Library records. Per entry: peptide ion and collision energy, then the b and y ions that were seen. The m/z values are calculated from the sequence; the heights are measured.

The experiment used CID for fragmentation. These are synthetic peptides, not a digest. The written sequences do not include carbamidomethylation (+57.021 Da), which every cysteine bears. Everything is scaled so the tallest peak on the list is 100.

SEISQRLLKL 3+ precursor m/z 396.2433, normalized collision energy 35
187.144 1 y3++
217.082 24 b2
330.166 3 b3
351.182 2 b6++
373.281 1 y3
385.766 2 y6++
429.282 31 y7++
485.824 100 y8++
486.365 58 y4
528.314 1 b9++
550.345 4 y9++

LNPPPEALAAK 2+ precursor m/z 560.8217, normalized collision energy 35
228.134 4 b2
447.258 100 y9++
796.456 2 y8
893.509 16 y9

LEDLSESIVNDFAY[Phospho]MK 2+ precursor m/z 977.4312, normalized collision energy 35
358.161 7 b3
471.245 5 b4
521.183 12 y3
534.217 2 y8++
558.277 3 b5
592.220 9 y4
634.275 2 y10++
687.320 6 b6
698.796 2 y11++
739.288 13 y5
742.312 2 y12++
774.352 7 b7
798.854 4 y13++
854.315 16 y6
856.368 7 y14++
887.436 8 b8
920.889 16 y15++
968.358 100 y7
986.504 3 b9
1067.427 46 y8
1100.547 6 b10
1180.511 15 y9
1215.574 5 b11
1267.543 41 y10
1362.642 6 b12
1396.585 8 y11
1433.679 7 b13
1483.617 10 y12
1596.702 2 y13
1676.709 4 b14
1711.729 5 y14
1807.750 4 b15

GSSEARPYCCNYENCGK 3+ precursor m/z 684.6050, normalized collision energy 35
343.167 7 b7++
361.135 5 b4
364.165 7 y3
385.661 5 y6++
424.698 5 b8++
432.173 7 b5
442.682 5 y7++
478.208 24 y4
504.714 15 b9++
522.697 15 y8++
584.729 29 b10++
588.274 49 b6
602.713 34 y9++
607.250 66 y5
641.751 46 b11++
723.282 68 b12++
732.771 71 y11++
770.314 39 y6
787.804 22 b13++
810.821 56 y12++
844.825 5 b14++
846.340 100 y13++
848.390 17 b8
884.357 17 y7
910.861 49 y14++
924.840 10 b15++
953.351 7 b16++
954.377 80 y15++
1008.420 10 b9
1044.387 15 y8
1168.451 2 b10

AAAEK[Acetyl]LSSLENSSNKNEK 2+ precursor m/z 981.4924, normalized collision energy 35
343.161 4 b4
390.198 8 y3
513.267 23 b5
518.293 5 y4
525.247 7 y9++
581.789 4 y10++
622.312 2 b12++
625.305 2 y11++
626.351 21 b6
632.336 13 y5
665.828 1 b13++
668.821 4 y12++
713.383 4 b7
719.368 6 y6
800.415 6 b8
806.400 20 y7
810.415 26 y14++
843.918 2 b16++
874.937 17 y15++
908.440 12 b17++
910.455 23 y16++
913.499 5 b9
920.443 36 y8
945.974 7 y17++
1042.542 9 b10
1049.486 33 y9
1156.584 10 b11
1162.570 32 y10
1243.616 2 b12
1249.602 34 y11
1336.634 100 y12
1444.691 5 b14
1449.718 28 y13
1572.786 2 b15
1619.823 4 y14
1686.829 5 b16
1815.872 4 b17

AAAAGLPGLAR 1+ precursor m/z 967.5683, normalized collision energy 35
285.156 2 b4
342.177 10 b5
359.240 2 y3
416.262 3 y4
455.261 26 b6
513.314 100 y5
552.314 12 b7
609.336 33 b8
626.398 14 y6
683.420 43 y7
722.420 26 b9
754.457 26 y8
793.457 19 b10
825.494 29 y9
896.531 10 y10

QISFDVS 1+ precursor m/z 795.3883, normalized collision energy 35
242.150 2 b2
329.182 2 b3
467.214 3 y4
476.250 3 b4
554.246 9 y5
591.277 19 b5
690.346 100 b6

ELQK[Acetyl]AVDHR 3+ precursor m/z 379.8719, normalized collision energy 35
156.593 6 y2++
175.119 2 y1
214.106 8 y3++
243.134 4 b2
263.640 16 y4++
299.159 100 y5++
306.671 1 b5++
312.178 12 y2
371.193 3 b3
384.212 94 y6++
427.205 45 y3
448.241 46 y7++
482.248 2 b8++
504.783 2 y8++
526.273 5 y4
612.335 1 b5

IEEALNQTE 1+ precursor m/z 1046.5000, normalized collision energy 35
372.177 3 b3
443.214 9 b4
491.210 33 y4
556.298 25 b5
604.294 15 y5
670.341 44 b6
675.331 16 y6
798.399 100 b7
804.373 29 y7
899.447 89 b8
933.416 4 y8

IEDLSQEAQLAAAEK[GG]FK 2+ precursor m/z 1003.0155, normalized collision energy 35
294.181 3 y2
358.161 9 b3
471.245 4 b4
496.282 2 y8++
536.319 27 y3
558.277 7 b5
560.311 2 y9++
595.830 2 y10++
660.351 1 y11++
665.362 33 y4
686.336 11 b6
724.381 2 y12++
736.399 67 y5
767.897 10 y13++
807.436 85 y6
815.378 16 b7
824.439 21 y14++
856.429 4 b15++
878.473 100 y7
881.952 19 y15++
886.415 13 b8
929.963 9 b16++
946.473 9 y16++
991.557 45 y8
1014.474 9 b9
1119.616 38 y9
1127.558 31 b10
1190.653 59 y10
1198.595 26 b11
1269.632 16 b12
1319.695 35 y11
1340.669 8 b13
1447.754 17 y12
1469.712 7 b14
1534.786 24 y13
1711.850 7 b15
1762.897 2 y15
1858.918 2 b16

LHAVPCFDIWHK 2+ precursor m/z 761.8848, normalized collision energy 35
251.150 18 b2
284.172 2 y2
322.187 33 b3
413.207 2 b7++
421.256 28 b4
470.251 3 y3
503.234 1 y7++
518.309 1 b5
527.263 1 b9++
551.761 4 y8++
583.335 7 y4
601.295 2 y9++
620.303 1 b10++
636.813 2 y10++
678.339 1 b6
688.832 12 b11++
698.362 28 y5
705.343 8 y11++
940.435 7 b8
1053.519 4 b9
1102.514 100 y8
1201.582 11 y9
1239.598 4 b10
1272.619 22 y10
1376.657 2 b11

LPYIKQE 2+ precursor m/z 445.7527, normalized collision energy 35
211.144 6 b2
259.153 1 y4++
276.119 1 y2
340.684 8 y5++
374.207 5 b3
389.211 100 y6++
404.214 7 y3
487.292 2 b4
517.298 9 y4
615.386 2 b5
680.361 24 y5
743.445 1 b6
777.414 9 y6